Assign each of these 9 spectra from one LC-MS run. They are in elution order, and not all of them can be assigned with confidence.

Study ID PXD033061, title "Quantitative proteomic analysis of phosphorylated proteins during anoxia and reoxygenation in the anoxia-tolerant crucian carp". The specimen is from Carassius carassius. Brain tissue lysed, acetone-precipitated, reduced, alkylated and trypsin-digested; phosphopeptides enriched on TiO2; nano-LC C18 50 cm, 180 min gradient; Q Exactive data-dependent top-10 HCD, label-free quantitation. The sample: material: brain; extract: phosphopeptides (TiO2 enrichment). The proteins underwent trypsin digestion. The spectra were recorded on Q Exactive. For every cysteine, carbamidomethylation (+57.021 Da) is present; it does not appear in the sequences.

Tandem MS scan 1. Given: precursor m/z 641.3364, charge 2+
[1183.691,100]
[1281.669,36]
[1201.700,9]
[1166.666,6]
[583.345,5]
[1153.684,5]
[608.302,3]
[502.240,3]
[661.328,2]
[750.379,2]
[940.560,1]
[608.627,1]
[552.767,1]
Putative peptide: RSS[Phospho]VKEVLAGR
Posterior probability: 40%
Lower-ranked matches: RS[Phospho]SVKEVLAGR (confidence 20%); another sequence or form (confidence 40%)
Too few site-determining ions to place the modification firmly.
Assigned peaks (first sequence): {"y9-H3PO4+": 940.560, "p+": 1281.669}

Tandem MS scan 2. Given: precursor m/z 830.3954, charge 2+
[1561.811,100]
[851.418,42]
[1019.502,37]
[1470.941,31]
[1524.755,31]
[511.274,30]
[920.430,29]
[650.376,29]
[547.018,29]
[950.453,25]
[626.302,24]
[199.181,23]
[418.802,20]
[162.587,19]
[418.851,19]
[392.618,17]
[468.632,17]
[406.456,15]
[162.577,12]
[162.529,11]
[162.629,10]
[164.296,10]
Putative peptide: ILSASAVS[Phospho]PQDAHQR
Posterior probability: 90%
Lower-ranked matches: -
Precursor error: -0.9 ppm
Residues the ladder does not order: I1-S8, P9-Q10, A12-R15
Assigned peaks: {"a2+": 199.181, "y4+": 511.274, "y5+": 626.302, "y7+": 851.418, "y8-H3PO4+": 920.430, "y9-H3PO4+": 1019.502}

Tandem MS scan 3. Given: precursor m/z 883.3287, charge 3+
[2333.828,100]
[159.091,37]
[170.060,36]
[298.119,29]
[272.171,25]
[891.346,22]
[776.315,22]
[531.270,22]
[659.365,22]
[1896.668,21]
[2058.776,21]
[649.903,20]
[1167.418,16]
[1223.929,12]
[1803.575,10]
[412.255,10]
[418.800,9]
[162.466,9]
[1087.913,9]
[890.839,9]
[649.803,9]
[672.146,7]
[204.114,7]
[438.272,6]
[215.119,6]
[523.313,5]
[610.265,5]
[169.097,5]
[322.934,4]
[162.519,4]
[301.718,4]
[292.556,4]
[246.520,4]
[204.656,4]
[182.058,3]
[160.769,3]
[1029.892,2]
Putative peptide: WQCDYDNDCGDNSDEDKCVPR
Posterior probability: 90%
Lower-ranked matches: -
Precursor error: -0.1 ppm
Residues the ladder does not order: W1-Q2, C3-D4, Y5-D6, N7-D8, C9-D11, N12-D16, C18-V19, P20-R21
Assigned peaks: {"imm. W": 159.091, "y2+": 272.171, "b2-NH3+": 298.119, "y4+": 531.270, "y10++": 610.265, "y5+": 659.365, "y13++": 776.315, "y15++": 890.839, "y17++": 1029.892, "y19++": 1167.418, "y17+": 2058.776, "y19+": 2333.828}

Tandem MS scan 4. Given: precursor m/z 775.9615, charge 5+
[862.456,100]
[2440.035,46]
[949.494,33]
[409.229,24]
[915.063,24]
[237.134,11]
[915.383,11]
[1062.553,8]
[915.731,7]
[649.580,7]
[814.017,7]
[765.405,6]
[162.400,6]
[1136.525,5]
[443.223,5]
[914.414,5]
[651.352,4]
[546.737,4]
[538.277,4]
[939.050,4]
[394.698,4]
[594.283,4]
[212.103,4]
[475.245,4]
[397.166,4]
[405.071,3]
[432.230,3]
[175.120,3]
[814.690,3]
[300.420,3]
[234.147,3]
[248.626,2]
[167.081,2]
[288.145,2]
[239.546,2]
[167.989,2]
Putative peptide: VHCKS[Phospho]PPPPSANTGSSYHPSSTTIGDALSPNLEPHR
Posterior probability: 70%
Lower-ranked matches: another sequence or form (confidence 30%)
Assigned peaks: {"y1+": 175.120, "int PN": 212.103, "b2+": 237.134, "b7-H3PO4++": 394.698, "b3+": 397.166, "y3+": 409.229, "b8-H3PO4++": 443.223, "y8++": 475.245, "y4+": 538.277, "b5-H3PO4+": 594.283, "y5+": 651.352, "y6+": 765.405, "y7+": 862.456, "b26+++": 915.063, "b17-H2O++": 915.383, "y8+": 949.494, "y9+": 1062.553, "b23-H2O+": 2440.035}

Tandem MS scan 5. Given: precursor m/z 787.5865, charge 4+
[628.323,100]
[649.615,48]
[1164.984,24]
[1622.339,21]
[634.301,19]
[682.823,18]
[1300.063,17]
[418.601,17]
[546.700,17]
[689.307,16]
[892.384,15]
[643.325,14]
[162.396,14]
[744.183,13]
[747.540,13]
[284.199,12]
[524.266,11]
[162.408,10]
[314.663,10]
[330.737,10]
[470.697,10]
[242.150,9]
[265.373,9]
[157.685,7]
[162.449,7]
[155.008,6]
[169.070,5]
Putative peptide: LGLAVMHGEAQCSESDMADGRHS[Phospho]PPCVR
Posterior probability: 60%
Lower-ranked matches: another sequence or form (confidence 40%)
Assigned peaks: {"int GLA": 242.150, "b3+": 284.199, "y5++": 314.663, "y9-H3PO4++": 524.266, "y5+": 628.323, "b12++": 634.301, "y12-H3PO4++": 682.823}

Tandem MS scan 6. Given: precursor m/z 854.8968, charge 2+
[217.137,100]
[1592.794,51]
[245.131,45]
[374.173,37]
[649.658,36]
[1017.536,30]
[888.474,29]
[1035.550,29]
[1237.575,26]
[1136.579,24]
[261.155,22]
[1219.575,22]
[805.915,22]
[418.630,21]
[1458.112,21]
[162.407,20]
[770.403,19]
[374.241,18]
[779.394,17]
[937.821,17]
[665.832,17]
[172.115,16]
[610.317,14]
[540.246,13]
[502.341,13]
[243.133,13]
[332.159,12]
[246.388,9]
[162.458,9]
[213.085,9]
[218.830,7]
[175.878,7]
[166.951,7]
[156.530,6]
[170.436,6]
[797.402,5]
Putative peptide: MLETTFTS[Phospho]SEKLNK
Posterior probability: 40%
Lower-ranked matches: MLETTFTSS[Phospho]EKLNK (confidence 35%); MLETTFT[Phospho]SSEKLNK (confidence 25%)
Too few site-determining ions to place the modification firmly.
Protein: LOW QUALITY PROTEIN: protein bassoon (bsnb, A0A6P6QFA5)
Assigned peaks (first sequence): {"a2+": 217.137, "int LE": 243.133, "b2+": 245.131, "y2+": 261.155, "b3+": 374.173, "y3+": 374.241, "y4+": 502.341, "p-H3PO4++": 805.915, "y8-H3PO4+": 888.474, "y9-H3PO4+": 1035.550, "y10-H3PO4+": 1136.579, "b11-H3PO4+": 1237.575}

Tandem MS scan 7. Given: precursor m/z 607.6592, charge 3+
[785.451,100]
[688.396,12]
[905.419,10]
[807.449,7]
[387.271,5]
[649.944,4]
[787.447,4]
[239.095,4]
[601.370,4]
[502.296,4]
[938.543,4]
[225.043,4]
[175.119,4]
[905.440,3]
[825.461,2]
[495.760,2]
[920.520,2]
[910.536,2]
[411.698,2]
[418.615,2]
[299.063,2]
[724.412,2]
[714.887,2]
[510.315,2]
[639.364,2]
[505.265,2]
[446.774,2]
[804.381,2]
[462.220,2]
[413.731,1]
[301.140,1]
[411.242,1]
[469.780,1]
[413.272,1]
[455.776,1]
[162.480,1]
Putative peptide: KRGS[Phospho]VVDTIPSVDLVR
Posterior probability: 99%
Lower-ranked matches: -
Precursor error: +0.0 ppm
Residues the ladder does not order: K1-D7, L14-V15
Assigned peaks: {"y1+": 175.119, "y3+": 387.271, "b4-H3PO4+": 411.242, "b7++": 411.698, "b8++": 462.220, "b9-H3PO4++": 469.780, "y4+": 502.296, "b5-H3PO4+": 510.315, "y5+": 601.370, "y6+": 688.396, "b7-H3PO4+": 724.412, "y7+": 785.451, "b7-H2O+": 804.381, "b8-H3PO4+": 825.461, "b8-H2O+": 905.419, "b9-H3PO4+": 938.543}

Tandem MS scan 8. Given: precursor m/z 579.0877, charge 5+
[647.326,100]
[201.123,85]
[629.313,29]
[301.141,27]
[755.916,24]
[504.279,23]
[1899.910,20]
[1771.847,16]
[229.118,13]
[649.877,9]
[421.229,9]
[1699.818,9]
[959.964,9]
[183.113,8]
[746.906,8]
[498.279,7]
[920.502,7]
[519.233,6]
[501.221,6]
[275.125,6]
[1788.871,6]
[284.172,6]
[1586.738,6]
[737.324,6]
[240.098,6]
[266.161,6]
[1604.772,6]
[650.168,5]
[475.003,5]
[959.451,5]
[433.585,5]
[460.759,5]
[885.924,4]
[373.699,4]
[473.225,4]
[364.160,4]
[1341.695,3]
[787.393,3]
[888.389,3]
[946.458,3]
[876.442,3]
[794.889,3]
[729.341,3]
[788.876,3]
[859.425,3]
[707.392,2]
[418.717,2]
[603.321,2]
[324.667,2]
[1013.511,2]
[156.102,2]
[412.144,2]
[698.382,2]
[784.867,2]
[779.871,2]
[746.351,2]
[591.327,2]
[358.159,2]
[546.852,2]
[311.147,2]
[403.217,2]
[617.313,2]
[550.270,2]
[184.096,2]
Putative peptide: DLEQDGFSKNPFFHGIIAEVPEHHK
Posterior probability: 90%
Lower-ranked matches: -
Precursor error: -0.6 ppm
Protein: Diamine acetyltransferase 2 (LOC113105636, A0A6P6PPD9)
Residues the ladder does not order: D1-L2, Q4-I17, A18-E19, H24-K25
Assigned peaks: {"y4+++": 184.096, "a2+": 201.123, "b2+": 229.118, "y2-H2O+": 266.161, "int HH": 275.125, "y2+": 284.172, "b3+": 358.159, "int PEH": 364.160, "y6++": 373.699, "y3-H2O+": 403.217, "y3+": 421.229, "int PEHH": 501.221, "y4+": 550.270, "y5-H2O+": 629.313, "y5+": 647.326, "y8+": 946.458}

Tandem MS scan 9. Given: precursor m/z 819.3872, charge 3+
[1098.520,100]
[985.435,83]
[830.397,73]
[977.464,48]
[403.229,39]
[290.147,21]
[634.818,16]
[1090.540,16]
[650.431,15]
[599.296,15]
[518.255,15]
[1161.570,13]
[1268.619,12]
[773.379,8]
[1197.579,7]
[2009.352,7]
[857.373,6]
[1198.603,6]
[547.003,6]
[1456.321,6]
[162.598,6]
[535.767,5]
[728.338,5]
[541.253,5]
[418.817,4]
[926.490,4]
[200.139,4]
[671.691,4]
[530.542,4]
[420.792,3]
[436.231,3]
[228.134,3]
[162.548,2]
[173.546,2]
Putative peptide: NIAHYEEQLVALFGS[Phospho]SVDLRD
Posterior probability: 60%
Lower-ranked matches: NIAHYEEQLVALFGSS[Phospho]VDLRD (confidence 40%)
Too few site-determining ions to place the modification firmly.
Protein: cAMP-dependent protein kinase type II-alpha regulatory subunit (prkar2aa, A0A6P6Q0L5)
Assigned peaks (first sequence): {"a2+": 200.139, "b2+": 228.134, "y2+": 290.147, "y3+": 403.229, "b4+": 436.231, "y4+": 518.255, "b9-NH3++": 541.253, "b5+": 599.296, "b11++": 634.818, "b6+": 728.338, "y7-H3PO4+": 773.379, "y8-H3PO4+": 830.397, "b7+": 857.373, "y9-H3PO4+": 977.464, "b8+": 985.435, "y10-H3PO4+": 1090.540, "b9+": 1098.520, "b10+": 1197.579, "b11+": 1268.619}